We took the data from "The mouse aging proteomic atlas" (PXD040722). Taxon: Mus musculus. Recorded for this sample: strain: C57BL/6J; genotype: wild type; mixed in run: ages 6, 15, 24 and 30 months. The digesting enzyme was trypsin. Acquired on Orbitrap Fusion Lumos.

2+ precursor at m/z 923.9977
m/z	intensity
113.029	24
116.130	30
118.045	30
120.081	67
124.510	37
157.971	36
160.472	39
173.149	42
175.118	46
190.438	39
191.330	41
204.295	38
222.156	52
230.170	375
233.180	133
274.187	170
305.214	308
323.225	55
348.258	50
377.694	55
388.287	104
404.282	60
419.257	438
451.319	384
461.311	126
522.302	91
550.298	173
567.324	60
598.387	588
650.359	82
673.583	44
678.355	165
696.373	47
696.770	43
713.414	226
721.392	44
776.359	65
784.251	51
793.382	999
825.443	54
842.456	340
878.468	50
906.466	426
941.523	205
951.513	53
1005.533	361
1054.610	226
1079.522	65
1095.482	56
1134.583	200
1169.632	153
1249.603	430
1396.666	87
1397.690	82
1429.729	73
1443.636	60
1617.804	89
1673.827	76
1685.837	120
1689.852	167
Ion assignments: 793.382 is b4, 598.387 is y2, 419.257 is b1, 1249.603 is b8, 906.466 is b5, 451.319 is y1, 1005.533 is b6, 842.456 is y4, 305.214 is tag ion, 713.414 is y3, 1054.610 is y6, 941.523 is y5, 1134.583 is b7, 550.298 is b2, 678.355 is b3, 1169.632 is y7, 522.302 is a2, 1396.666 is b9, 650.359 is a3, 120.081 is Imm-F, 776.359 is b4-NH3, 878.468 is a5
First choice: [TMTpro]-NMQDLVEDFK[TMTpro]
Assignment confidence: 99%
Chemical formula: C69[13C]14H133N15[15N]4O25S | Calculated monoisotopic mass: 1845.9792 Da | Precursor mass error: +0.9 ppm | Bond coverage: 9 of 9 | Residues whose order the peaks leave open: none